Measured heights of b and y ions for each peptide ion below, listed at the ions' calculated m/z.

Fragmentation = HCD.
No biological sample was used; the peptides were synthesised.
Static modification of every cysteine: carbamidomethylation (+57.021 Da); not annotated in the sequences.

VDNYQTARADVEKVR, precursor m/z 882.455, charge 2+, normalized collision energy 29
	mz:1134.517 | rel_int:18 | id:b10
	mz:775.408 | rel_int:100 | id:y13(2+)
	mz:630.393 | rel_int:27 | id:y5
	mz:402.282 | rel_int:9 | id:y3
	mz:175.119 | rel_int:18 | id:y1

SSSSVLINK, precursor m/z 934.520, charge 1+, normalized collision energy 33
	mz:847.488 | rel_int:3 | id:y8
	mz:788.415 | rel_int:3 | id:b8
	mz:760.456 | rel_int:8 | id:y7
	mz:674.372 | rel_int:14 | id:b7
	mz:673.424 | rel_int:9 | id:y6
	mz:586.392 | rel_int:13 | id:y5
	mz:561.288 | rel_int:72 | id:b6
	mz:487.324 | rel_int:76 | id:y4
	mz:448.204 | rel_int:73 | id:b5
	mz:374.240 | rel_int:70 | id:y3
	mz:349.135 | rel_int:22 | id:b4
	mz:262.103 | rel_int:4 | id:b3
	mz:261.156 | rel_int:100 | id:y2
	mz:175.071 | rel_int:10 | id:b2
	mz:147.113 | rel_int:13 | id:y1

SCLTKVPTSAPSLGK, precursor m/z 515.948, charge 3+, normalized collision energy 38
	mz:956.541 | rel_int:7 | id:y10
	mz:857.473 | rel_int:53 | id:y9
	mz:760.420 | rel_int:17 | id:y8
	mz:689.365 | rel_int:17 | id:b6
	mz:659.372 | rel_int:26 | id:y7
	mz:590.297 | rel_int:4 | id:b5
	mz:572.340 | rel_int:13 | id:y6
	mz:501.303 | rel_int:100 | id:y5
	mz:462.202 | rel_int:11 | id:b4
	mz:429.240 | rel_int:8 | id:y9(2+)
	mz:404.250 | rel_int:18 | id:y4
	mz:361.154 | rel_int:10 | id:b3
	mz:317.218 | rel_int:21 | id:y3
	mz:251.155 | rel_int:12 | id:y5(2+)
	mz:248.070 | rel_int:53 | id:b2
	mz:204.134 | rel_int:27 | id:y2
	mz:147.113 | rel_int:9 | id:y1

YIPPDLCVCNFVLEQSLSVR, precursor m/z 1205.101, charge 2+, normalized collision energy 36
	mz:1938.941 | rel_int:9 | id:y16
	mz:1823.914 | rel_int:15 | id:y15
	mz:1710.830 | rel_int:30 | id:y14
	mz:1550.800 | rel_int:42 | id:y13
	mz:1451.731 | rel_int:83 | id:y12
	mz:1291.700 | rel_int:41 | id:y11
	mz:1177.658 | rel_int:35 | id:y10
	mz:1067.027 | rel_int:100 | id:y18(2+)
	mz:1030.589 | rel_int:47 | id:y9
	mz:1018.501 | rel_int:8 | id:y17(2+)
	mz:931.521 | rel_int:68 | id:y8
	mz:818.437 | rel_int:42 | id:y7
	mz:699.371 | rel_int:4 | id:b6
	mz:689.394 | rel_int:43 | id:y6
	mz:586.287 | rel_int:4 | id:b5
	mz:561.336 | rel_int:21 | id:y5
	mz:474.303 | rel_int:9 | id:y4
	mz:361.219 | rel_int:18 | id:y3
	mz:277.155 | rel_int:10 | id:b2
	mz:274.187 | rel_int:7 | id:y2
	mz:175.119 | rel_int:38 | id:y1

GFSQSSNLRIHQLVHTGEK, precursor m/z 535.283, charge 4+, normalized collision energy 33
	mz:911.495 | rel_int:10 | id:y8
	mz:903.474 | rel_int:3 | id:b16(2+)
	mz:859.968 | rel_int:100 | id:y15(2+)
	mz:816.452 | rel_int:25 | id:y14(2+)
	mz:784.421 | rel_int:7 | id:b14(2+)
	mz:783.436 | rel_int:22 | id:y7
	mz:772.936 | rel_int:12 | id:y13(2+)
	mz:715.915 | rel_int:6 | id:y12(2+)
	mz:694.368 | rel_int:3 | id:y18(3+)
	mz:670.352 | rel_int:26 | id:y6
	mz:659.373 | rel_int:7 | id:y11(2+)
	mz:645.345 | rel_int:39 | id:y17(3+)
	mz:621.659 | rel_int:4 | id:b17(3+)
	mz:616.334 | rel_int:10 | id:y16(3+)
	mz:614.315 | rel_int:3 | id:b11(2+)
	mz:573.648 | rel_int:42 | id:y15(3+)
	mz:571.283 | rel_int:29 | id:y5
	mz:544.637 | rel_int:6 | id:y14(3+)
	mz:524.780 | rel_int:10 | id:y9(2+)
	mz:490.260 | rel_int:3 | id:b13(3+)
	mz:456.251 | rel_int:4 | id:y8(2+)
	mz:434.225 | rel_int:28 | id:y4
	mz:335.680 | rel_int:1 | id:y6(2+)
	mz:333.177 | rel_int:11 | id:y3
	mz:292.129 | rel_int:7 | id:b3
	mz:286.145 | rel_int:6 | id:y5(2+)
	mz:205.097 | rel_int:31 | id:b2
	mz:147.113 | rel_int:22 | id:y1

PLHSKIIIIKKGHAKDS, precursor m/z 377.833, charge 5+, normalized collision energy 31
	mz:983.563 | rel_int:10 | id:y9
	mz:870.479 | rel_int:37 | id:y8
	mz:789.498 | rel_int:16 | id:b7
	mz:742.384 | rel_int:56 | id:y7
	mz:725.959 | rel_int:7 | id:y13(2+)
	mz:676.414 | rel_int:26 | id:b6
	mz:661.911 | rel_int:12 | id:y12(2+)
	mz:614.289 | rel_int:48 | id:y6
	mz:605.369 | rel_int:40 | id:y11(2+)
	mz:563.330 | rel_int:31 | id:b5
	mz:557.268 | rel_int:17 | id:y5
	mz:548.827 | rel_int:78 | id:y10(2+)
	mz:513.319 | rel_int:13 | id:y14(3+)
	mz:492.285 | rel_int:95 | id:y9(2+)
	mz:451.795 | rel_int:16 | id:b8(2+)
	mz:443.631 | rel_int:6 | id:b12(3+)
	mz:435.743 | rel_int:100 | id:y8(2+)
	mz:435.235 | rel_int:37 | id:b4
	mz:420.209 | rel_int:41 | id:y4
	mz:403.915 | rel_int:18 | id:y11(3+)
	mz:395.253 | rel_int:59 | id:b7(2+)
	mz:371.696 | rel_int:37 | id:y7(2+)
	mz:366.221 | rel_int:13 | id:y10(3+)
	mz:349.172 | rel_int:32 | id:y3
	mz:348.203 | rel_int:45 | id:b3
	mz:338.711 | rel_int:33 | id:b6(2+)
	mz:328.526 | rel_int:6 | id:y9(3+)
	mz:307.648 | rel_int:5 | id:y6(2+)
	mz:279.138 | rel_int:11 | id:y5(2+)
	mz:221.077 | rel_int:19 | id:y2
	mz:211.144 | rel_int:29 | id:b2
	mz:106.050 | rel_int:53 | id:y1

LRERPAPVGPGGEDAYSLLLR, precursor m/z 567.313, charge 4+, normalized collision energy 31
	mz:950.531 | rel_int:4 | id:y8
	mz:876.937 | rel_int:1 | id:b17(2+)
	mz:835.504 | rel_int:4 | id:y7
	mz:833.421 | rel_int:9 | id:b16(2+)
	mz:764.466 | rel_int:24 | id:y6
	mz:751.889 | rel_int:54 | id:b15(2+)
	mz:716.371 | rel_int:100 | id:b14(2+)
	mz:660.350 | rel_int:2 | id:b19(3+)
	mz:658.857 | rel_int:21 | id:b13(2+)
	mz:601.403 | rel_int:53 | id:y5
	mz:594.336 | rel_int:22 | id:b12(2+)
	mz:565.825 | rel_int:17 | id:b11(2+)
	mz:514.371 | rel_int:18 | id:y4
	mz:488.788 | rel_int:18 | id:b9(2+)
	mz:460.277 | rel_int:7 | id:b8(2+)
	mz:401.287 | rel_int:20 | id:y3
	mz:382.737 | rel_int:2 | id:y6(2+)
	mz:377.552 | rel_int:2 | id:b11(3+)
	mz:288.203 | rel_int:8 | id:y2
	mz:175.119 | rel_int:8 | id:y1

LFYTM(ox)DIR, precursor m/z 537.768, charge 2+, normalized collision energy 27
	mz:961.445 | rel_int:16 | id:y7
	mz:814.376 | rel_int:100 | id:y6
	mz:787.333 | rel_int:2 | id:b6
	mz:651.313 | rel_int:34 | id:y5
	mz:550.265 | rel_int:9 | id:y4
	mz:481.226 | rel_int:9 | id:y7(2+)
	mz:424.223 | rel_int:3 | id:b3
	mz:407.692 | rel_int:22 | id:y6(2+)
	mz:403.230 | rel_int:3 | id:y3
	mz:326.160 | rel_int:1 | id:y5(2+)
	mz:288.203 | rel_int:21 | id:y2
	mz:261.160 | rel_int:41 | id:b2
	mz:175.119 | rel_int:4 | id:y1